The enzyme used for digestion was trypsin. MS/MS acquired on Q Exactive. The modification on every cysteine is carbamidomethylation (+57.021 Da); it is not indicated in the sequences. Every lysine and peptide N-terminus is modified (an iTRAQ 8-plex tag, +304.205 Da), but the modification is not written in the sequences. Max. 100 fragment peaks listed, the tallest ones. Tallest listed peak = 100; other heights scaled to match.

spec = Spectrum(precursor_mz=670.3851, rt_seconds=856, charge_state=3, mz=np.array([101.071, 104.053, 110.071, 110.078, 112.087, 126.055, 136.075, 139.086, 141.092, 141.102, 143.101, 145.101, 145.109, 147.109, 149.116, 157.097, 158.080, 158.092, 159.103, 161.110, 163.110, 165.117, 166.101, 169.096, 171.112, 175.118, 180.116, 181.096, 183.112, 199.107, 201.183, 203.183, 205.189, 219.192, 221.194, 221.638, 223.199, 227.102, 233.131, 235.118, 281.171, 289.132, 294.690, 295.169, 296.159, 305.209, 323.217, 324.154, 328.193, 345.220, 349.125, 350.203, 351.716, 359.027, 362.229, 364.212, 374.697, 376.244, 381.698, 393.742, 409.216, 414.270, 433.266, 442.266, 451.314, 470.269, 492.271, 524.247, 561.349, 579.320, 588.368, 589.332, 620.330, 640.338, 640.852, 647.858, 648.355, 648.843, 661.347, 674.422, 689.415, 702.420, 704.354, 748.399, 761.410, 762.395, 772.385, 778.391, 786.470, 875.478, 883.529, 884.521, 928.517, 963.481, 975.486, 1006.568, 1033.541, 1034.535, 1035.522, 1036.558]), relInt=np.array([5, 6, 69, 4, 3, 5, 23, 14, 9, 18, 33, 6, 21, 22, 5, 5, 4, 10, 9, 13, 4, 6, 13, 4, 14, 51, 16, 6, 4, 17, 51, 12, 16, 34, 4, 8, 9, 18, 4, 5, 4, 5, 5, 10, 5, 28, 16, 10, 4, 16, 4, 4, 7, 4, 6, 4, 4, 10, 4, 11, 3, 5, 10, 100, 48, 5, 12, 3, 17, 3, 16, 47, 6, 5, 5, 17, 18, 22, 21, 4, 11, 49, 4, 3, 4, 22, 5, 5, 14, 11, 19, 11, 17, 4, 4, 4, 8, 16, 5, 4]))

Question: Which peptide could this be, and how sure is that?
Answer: HFIPEPTPPTHK (near certain)

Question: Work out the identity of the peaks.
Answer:
451.314 y(1)+ +K
588.368 y(2)+ +H
294.690 y(2)++
689.415 y(3)+ +T
345.220 y(3)++
786.470 y(4)+ +P
393.742 y(4)++
883.529 y(5)+ +P
442.266 b(1)+ +H
221.638 b(1)++
589.332 b(2)+ +F
295.169 b(2)++
702.420 b(3)+ +I
351.716 b(3)++
928.517 b(5)+ +PE
433.266 y(5)-H2O++
414.270 a(1)+
561.349 a(2)+
674.422 a(3)+
296.159 internal PTP
324.154 internal PEP
110.071 imm H
305.209 tag ion

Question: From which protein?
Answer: Calpastatin (CAST, A0A140DPC0), residues 819 to 830.

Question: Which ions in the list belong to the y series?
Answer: y1, y2, y3, y4 and y5.